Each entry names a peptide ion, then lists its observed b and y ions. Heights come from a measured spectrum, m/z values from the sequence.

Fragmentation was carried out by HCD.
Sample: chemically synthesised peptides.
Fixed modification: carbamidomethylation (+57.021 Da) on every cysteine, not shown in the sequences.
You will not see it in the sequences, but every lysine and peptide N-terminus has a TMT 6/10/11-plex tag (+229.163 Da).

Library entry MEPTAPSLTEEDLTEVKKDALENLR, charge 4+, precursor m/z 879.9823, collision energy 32
175.119	11	y1
490.253	44	b2
663.070	44	y13+++
688.354	22	b4
715.410	33	y6
759.391	100	b5
821.123	22	y17+++
858.818	11	y18+++
887.035	11	y11++
920.179	56	y20+++
934.840	22	b19+++
937.559	33	y12++
943.476	22	b7
994.101	22	y13++
1009.892	11	y23+++
1051.615	33	y14++
1056.560	11	b8
1116.136	22	y15++
1180.657	33	y16++
1231.181	44	y17++
1331.239	11	y19++
1379.766	22	y20++

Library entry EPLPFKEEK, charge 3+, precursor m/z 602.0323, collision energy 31
359.213	71	b1
376.276	10	y1
456.266	3	b2
496.313	5	y4++
505.318	7	y2
569.350	13	b3
569.847	1	y5++
585.868	8	b6++
618.374	42	y6++
634.361	8	y3
650.389	9	b7++
674.916	4	y7++
714.911	8	b8++
723.442	100	y8++
813.471	2	b5
991.619	1	y4
1235.740	4	y6

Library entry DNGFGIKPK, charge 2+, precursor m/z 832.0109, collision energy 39
345.197	30	b1
376.276	23	y1
459.240	12	b2
472.339	4	y4++
473.328	100	y2
500.850	4	y5++
516.262	17	b3
574.384	5	y6++
595.850	25	b7++
602.895	7	y7++
659.916	26	y8++
663.330	17	b4
720.351	37	b5
830.586	22	y3
833.435	31	b6
1000.692	14	y5
1190.693	21	b7
1204.782	6	y7
1318.825	10	y8

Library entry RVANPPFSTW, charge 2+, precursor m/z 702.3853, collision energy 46
205.097	37	y1
306.145	13	y2
384.240	100	b5++
386.271	26	b1
432.766	27	b6++
485.340	6	b2
506.301	6	b7++
556.377	20	b3
670.420	84	b4
734.351	9	y6

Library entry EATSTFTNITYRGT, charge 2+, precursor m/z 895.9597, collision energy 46
177.087	1	y2
333.188	10	y3
359.213	100	b1
430.250	49	b2
496.251	12	y4
531.298	38	b3
597.299	8	y5
618.330	34	b4
710.383	3	y6
719.377	48	b5
824.426	6	y7
866.446	20	b6
925.474	2	y8
967.493	9	b7
1072.542	2	y9
1081.536	10	b8
1432.707	2	y13